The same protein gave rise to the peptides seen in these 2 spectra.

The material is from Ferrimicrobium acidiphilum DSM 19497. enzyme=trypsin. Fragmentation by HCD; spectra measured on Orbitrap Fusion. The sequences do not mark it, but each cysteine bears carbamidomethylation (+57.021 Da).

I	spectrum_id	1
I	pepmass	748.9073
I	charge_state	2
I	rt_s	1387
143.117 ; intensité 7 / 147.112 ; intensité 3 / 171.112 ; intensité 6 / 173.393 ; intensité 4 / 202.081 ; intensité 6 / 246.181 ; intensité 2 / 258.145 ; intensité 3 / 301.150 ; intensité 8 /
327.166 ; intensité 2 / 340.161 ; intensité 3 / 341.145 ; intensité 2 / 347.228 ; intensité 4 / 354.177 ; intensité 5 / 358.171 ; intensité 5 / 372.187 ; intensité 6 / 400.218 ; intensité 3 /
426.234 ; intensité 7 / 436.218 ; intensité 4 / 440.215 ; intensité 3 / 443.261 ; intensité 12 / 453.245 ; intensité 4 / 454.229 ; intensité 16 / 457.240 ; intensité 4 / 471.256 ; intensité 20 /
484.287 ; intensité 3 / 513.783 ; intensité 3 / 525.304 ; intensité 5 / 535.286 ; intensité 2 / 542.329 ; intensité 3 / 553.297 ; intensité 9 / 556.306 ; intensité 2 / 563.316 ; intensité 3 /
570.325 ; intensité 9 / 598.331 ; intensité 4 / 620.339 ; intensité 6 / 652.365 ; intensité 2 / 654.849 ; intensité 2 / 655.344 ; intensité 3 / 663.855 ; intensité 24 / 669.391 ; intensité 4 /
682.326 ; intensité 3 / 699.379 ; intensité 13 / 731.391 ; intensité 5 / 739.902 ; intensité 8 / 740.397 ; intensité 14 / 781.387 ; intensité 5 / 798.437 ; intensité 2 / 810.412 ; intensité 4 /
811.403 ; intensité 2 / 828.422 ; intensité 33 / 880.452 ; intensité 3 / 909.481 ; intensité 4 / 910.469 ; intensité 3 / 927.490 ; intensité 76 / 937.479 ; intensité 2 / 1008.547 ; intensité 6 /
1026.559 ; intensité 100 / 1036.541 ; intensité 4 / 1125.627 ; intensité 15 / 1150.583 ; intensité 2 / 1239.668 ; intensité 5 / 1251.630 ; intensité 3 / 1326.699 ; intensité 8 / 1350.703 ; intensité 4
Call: GISNVVVETNHTVK
Match probability: 99%
Ions assigned:
a(2)	143.117
y(1)	147.112
b(2)	171.112
int(SN)	202.081
y(2)	246.181
b(3)	258.145
int(SNV)	301.150
y(3)	347.228
b(4)-H2O	354.177
b(4)	372.187
int(SNVV)	400.218
a(5)	443.261
b(5)-H2O	453.245
b(5)-NH3	454.229
b(5)	471.256
y(4)	484.287
y(9)(2+)	513.783
a(6)	542.329
b(6)-NH3	553.297
y(10)(2+)	563.316
b(6)	570.325
y(5)	598.331
y(11)(2+)	620.339
b(7)-NH3	652.365
y(12)-H2O(2+)	654.849
y(12)-NH3(2+)	655.344
y(12)(2+)	663.855
b(7)	669.391
y(6)	699.379
precursor-H2O(2+)	739.902
precursor-NH3(2+)	740.397
b(8)	798.437
y(7)-H2O	810.412
y(7)-NH3	811.403
y(7)	828.422
y(8)-H2O	909.481
y(8)-NH3	910.469
y(8)	927.490
y(9)-H2O	1008.547
y(9)	1026.559
y(10)	1125.627
b(11)	1150.583
y(11)	1239.668
b(12)	1251.630
y(12)	1326.699
b(13)	1350.703

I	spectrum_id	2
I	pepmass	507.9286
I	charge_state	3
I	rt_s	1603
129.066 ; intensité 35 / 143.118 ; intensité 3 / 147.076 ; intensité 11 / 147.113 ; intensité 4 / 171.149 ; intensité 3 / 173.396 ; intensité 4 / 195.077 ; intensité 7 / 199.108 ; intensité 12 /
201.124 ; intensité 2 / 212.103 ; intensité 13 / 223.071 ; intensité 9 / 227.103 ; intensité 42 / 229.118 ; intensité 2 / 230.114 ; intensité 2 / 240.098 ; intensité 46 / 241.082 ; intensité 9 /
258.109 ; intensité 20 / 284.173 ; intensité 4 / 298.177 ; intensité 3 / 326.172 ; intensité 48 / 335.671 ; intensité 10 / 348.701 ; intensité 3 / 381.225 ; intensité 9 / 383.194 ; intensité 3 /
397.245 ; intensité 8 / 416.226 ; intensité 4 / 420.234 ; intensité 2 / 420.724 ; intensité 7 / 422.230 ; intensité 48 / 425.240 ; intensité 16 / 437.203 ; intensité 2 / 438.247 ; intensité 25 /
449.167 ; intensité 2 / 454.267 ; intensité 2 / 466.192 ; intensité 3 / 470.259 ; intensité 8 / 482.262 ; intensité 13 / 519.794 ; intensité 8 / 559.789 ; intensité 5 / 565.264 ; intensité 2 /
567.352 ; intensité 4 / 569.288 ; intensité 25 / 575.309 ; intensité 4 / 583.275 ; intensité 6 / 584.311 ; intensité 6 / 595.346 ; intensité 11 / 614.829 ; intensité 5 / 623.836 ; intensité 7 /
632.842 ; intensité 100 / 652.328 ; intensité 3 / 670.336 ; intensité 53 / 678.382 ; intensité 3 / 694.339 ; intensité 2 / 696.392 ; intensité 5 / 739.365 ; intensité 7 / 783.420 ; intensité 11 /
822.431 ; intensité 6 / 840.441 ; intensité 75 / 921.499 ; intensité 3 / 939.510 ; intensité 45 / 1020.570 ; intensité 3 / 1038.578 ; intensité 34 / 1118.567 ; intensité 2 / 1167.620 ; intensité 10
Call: EQPEVVGITMGPHK
Match probability: 99%
Ions assigned:
y(1)	147.113
int(PE-CO)	199.108
int(EV-CO)	201.124
int(PE)	227.103
int(EV)	229.118
a(2)	230.114
b(2)-H2O	240.098
b(2)-NH3	241.082
b(2)	258.109
y(2)	284.173
int(PEV)	326.172
y(6)(2+)	335.671
y(3)	381.225
y(4)-H2O	420.234
y(8)(2+)	420.724
y(12)(3+)	422.230
int(PEVV)	425.240
y(4)	438.247
b(4)-H2O	466.192
y(9)(2+)	470.259
int(PEVVG)	482.262
y(10)(2+)	519.794
b(5)-H2O	565.264
y(5)	569.288
y(11)-H2O(2+)	575.309
b(5)	583.275
y(11)(2+)	584.311
int(PEVVGI)	595.346
y(12)-H2O(2+)	623.836
y(12)(2+)	632.842
y(6)-H2O	652.328
y(6)	670.336
b(7)	739.365
y(7)	783.420
y(8)-H2O	822.431
y(8)	840.441
y(9)-H2O	921.499
y(9)	939.510
y(10)-H2O	1020.570
y(10)	1038.578
y(11)	1167.620

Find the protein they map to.
Ycf48-like protein (FEAC_23920, A0A0D8FUA9).

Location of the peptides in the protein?
EQPEVVGITMGPHK (287-300), GISNVVVETNHTVK (301-314).

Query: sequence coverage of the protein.
Out of 414 residues, 28; that is 7%.